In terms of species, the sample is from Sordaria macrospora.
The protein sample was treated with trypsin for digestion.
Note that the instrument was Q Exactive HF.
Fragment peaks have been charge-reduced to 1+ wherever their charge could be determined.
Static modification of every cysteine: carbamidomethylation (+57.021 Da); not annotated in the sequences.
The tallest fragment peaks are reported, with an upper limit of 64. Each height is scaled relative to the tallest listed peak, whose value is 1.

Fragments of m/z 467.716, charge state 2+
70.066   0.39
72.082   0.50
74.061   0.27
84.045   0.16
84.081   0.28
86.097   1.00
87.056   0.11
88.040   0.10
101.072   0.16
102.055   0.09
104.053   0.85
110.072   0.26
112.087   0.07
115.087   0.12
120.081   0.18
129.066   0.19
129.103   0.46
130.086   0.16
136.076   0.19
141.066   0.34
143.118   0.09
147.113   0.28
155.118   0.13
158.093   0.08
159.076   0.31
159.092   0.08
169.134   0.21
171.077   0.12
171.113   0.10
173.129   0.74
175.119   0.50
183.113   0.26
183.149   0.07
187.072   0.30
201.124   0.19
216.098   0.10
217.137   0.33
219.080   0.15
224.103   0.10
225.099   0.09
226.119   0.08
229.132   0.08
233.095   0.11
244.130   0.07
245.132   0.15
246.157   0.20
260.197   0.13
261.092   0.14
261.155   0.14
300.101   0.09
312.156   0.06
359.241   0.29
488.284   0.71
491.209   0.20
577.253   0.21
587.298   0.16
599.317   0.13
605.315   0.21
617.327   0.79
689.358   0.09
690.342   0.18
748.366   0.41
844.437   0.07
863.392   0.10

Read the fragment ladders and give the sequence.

The precursor has m/z 467.716 and charge 2+, which gives a neutral mass of 933.417 Da.

y ions, from the C-terminus, starting at water plus a proton (19.018):
y1 175.119: +156.101 = R
y2 246.157: +71.038 = A
y3 359.241: +113.084 = L/I
y4 488.284: +129.043 = E
y5 617.327: +129.043 = E
y6 748.366: +131.039 = M
y7 863.392: +115.026 = D
Intact peptide (MH+) less the final y ion: 71.03 = A

The matched peptide reads ADMEEIAR and has a calculated mass of 933.423 Da. The mass differences alone cannot distinguish L from I.

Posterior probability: 99%
Fragment assignments: 86.097 Imm-L/I | 104.053 Imm-M | 617.327 y5 | 488.284 y4 | 175.119 y1 | 748.366 y6 | 159.076 a2 | 187.072 b2 | 359.241 y3 | 246.157 y2 | 84.045 Imm-E-H2O | 599.317 y5-H2O | 863.392 y7 | 88.040 Imm-D | 102.055 Imm-E | 300.101 b3-H2O | 158.093 y1-NH3 | 229.132 y2-NH3 | 112.087 Imm-R-NH3